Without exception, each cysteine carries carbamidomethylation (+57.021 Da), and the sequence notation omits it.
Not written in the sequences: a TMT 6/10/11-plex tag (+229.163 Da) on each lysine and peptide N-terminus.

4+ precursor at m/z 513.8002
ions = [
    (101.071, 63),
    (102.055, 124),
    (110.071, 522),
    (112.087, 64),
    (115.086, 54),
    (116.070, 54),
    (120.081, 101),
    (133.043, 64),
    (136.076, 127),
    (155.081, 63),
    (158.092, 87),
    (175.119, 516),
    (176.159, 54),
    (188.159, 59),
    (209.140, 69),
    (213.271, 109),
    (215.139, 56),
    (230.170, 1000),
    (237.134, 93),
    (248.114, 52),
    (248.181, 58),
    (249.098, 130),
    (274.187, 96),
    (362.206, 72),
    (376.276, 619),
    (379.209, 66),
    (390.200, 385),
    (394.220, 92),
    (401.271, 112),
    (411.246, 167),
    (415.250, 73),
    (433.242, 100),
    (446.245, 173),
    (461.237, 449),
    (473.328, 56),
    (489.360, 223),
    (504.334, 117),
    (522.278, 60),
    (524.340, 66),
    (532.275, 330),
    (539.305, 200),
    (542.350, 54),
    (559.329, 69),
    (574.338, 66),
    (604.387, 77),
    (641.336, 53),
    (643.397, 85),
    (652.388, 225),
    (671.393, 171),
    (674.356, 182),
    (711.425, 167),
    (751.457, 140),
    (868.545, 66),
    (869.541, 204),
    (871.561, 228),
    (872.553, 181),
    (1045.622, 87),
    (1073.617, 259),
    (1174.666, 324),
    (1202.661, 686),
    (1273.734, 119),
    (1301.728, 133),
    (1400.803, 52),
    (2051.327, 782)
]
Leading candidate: CAAPSKEVVLQHVR [near certain]
Elemental formula: C84[13C]8H156N24[15N]2O24S; Precursor mass error: +0.1 ppm; Backbone bonds with an ion: 11 of 13; Organism: Homo sapiens; Precursor neutral mass: 2051.172 Da
Peak labels: 101.071 Imm-Q | 102.055 Imm-E | 110.071 Imm-H | 112.087 Imm-R-NH3 | 133.043 Imm-C(cam) | 158.092 y1-NH3 | 175.119 y1 | 209.140 int. HV-CO | 230.170 intact tag | 237.134 int. HV | 274.187 y2 | 362.206 a1 | 379.209 int. LQH | 390.200 b1 | 394.220 y3-NH3 | 411.246 y3 | 433.242 a2 | 461.237 b2 | 522.278 y4-NH3 | 524.340 int. PSK-H2O | 532.275 b3 | 539.305 y4 | 542.350 int. PSK | 574.338 int. SKE | 652.388 y5 | 671.393 int. PSKE | 751.457 y6 | 1045.622 a6 | 1073.617 b6 | 1174.666 a7 | 1202.661 b7 | 1273.734 a8 | 1301.728 b8 | 1400.803 b9

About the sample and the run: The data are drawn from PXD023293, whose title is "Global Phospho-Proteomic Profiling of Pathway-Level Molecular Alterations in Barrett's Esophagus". Organism of origin: Homo sapiens. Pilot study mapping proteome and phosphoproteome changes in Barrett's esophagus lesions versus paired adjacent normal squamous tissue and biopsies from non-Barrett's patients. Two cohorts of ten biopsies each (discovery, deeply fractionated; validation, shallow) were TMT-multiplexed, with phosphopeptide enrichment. Conditions of this sample: material: esophageal biopsy; multiplexed: Barrett's esophagus, paired adjacent normal and non-Barrett's control biopsies. Proteins were proteolysed with trypsin. Tandem mass spectra were obtained on Q Exactive HF-X. These are deconvoluted peaks, so an ion of higher charge, the precursor included, can appear at its 1+ m/z.